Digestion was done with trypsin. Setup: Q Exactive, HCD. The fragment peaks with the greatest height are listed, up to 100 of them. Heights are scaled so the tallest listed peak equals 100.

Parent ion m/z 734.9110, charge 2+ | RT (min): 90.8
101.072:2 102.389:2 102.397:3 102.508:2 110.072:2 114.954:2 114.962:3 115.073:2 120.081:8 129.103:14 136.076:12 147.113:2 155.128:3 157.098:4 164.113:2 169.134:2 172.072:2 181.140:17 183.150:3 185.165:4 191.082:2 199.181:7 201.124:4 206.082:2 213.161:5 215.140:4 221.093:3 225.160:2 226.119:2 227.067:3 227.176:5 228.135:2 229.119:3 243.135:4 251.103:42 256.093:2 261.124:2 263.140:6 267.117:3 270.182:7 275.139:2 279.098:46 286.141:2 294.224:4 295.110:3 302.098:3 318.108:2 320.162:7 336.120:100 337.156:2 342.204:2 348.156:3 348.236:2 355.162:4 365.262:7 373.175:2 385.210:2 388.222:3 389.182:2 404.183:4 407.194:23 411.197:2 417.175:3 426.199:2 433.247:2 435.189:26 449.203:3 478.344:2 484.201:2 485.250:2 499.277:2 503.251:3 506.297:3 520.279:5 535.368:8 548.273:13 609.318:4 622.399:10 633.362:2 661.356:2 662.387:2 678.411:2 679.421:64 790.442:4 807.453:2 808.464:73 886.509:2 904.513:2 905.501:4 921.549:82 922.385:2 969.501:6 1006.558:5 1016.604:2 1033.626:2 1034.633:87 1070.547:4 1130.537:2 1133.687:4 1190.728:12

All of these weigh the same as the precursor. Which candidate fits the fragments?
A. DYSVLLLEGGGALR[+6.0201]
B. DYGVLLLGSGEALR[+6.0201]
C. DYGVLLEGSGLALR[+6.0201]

Option: C; peptide: DYGVLLEGSGLALR[+6.0201].

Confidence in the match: 99%
Marked peaks:
129.103 → int GV-CO
136.076 → immonium Y
157.098 → int GV
164.113 → y1-NH3
181.140 → y1
185.165 → int VL-CO
199.181 → int LL-CO
213.161 → int VL
215.140 → int LE-CO
221.093 → int YG
227.176 → int LL
243.135 → int LE
251.103 → a2
270.182 → int GVL
279.098 → b2
294.224 → y2
318.108 → b3-H2O
320.162 → int YGV
336.120 → b3
348.236 → y3-NH3
365.262 → y3
407.194 → a4
417.175 → b4-H2O
433.247 → int YGVL
435.189 → b4
478.344 → y4
520.279 → a5
535.368 → y5
548.273 → b5
622.399 → y6
633.362 → a6
661.356 → b6
679.421 → y7
808.464 → y8
921.549 → y9
1034.633 → y10
1190.728 → y12